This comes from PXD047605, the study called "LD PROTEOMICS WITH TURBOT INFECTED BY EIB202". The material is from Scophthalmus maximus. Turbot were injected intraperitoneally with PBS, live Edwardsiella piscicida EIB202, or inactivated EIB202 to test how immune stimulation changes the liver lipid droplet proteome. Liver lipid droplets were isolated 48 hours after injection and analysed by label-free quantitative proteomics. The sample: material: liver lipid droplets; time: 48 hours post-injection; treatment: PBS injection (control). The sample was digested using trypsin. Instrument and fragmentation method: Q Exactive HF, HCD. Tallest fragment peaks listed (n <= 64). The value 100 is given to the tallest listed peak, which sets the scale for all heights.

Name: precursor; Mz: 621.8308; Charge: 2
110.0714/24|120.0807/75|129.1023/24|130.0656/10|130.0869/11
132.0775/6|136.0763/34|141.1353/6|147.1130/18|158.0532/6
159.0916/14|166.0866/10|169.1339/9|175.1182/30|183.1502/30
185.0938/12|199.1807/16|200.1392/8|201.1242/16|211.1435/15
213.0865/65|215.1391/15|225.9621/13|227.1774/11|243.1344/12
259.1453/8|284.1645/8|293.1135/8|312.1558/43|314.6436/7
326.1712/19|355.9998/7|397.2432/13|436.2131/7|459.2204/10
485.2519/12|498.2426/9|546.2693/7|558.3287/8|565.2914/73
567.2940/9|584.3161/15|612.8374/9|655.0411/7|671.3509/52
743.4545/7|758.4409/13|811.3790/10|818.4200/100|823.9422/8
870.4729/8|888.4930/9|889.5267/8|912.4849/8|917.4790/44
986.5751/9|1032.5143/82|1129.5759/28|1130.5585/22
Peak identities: y1 (175.1182); y3 (485.2519); y4 (584.3161); y5 (671.3509); y6 (818.4200); y7 (917.4790); y8 (1032.5143); y9 (1129.5759); y9 2+ (565.2914); b2 (211.1435); b3 (326.1712); y4-NH3 (567.2940); a2 (183.1502); internal-PD-CO (185.0938); internal-PD (213.0865); internal-PDV (312.1558); internal-PDVF (459.2204); F immonium (120.0807); Y immonium (136.0763)
Best match: LPDVFSVYFR
Probability correct: 0.99
Molecular formula: C61H87N13O15
Monoisotopic mass: 1241.6445 Da
Mass error: +2.1 ppm
Cleavages seen: 8 of 9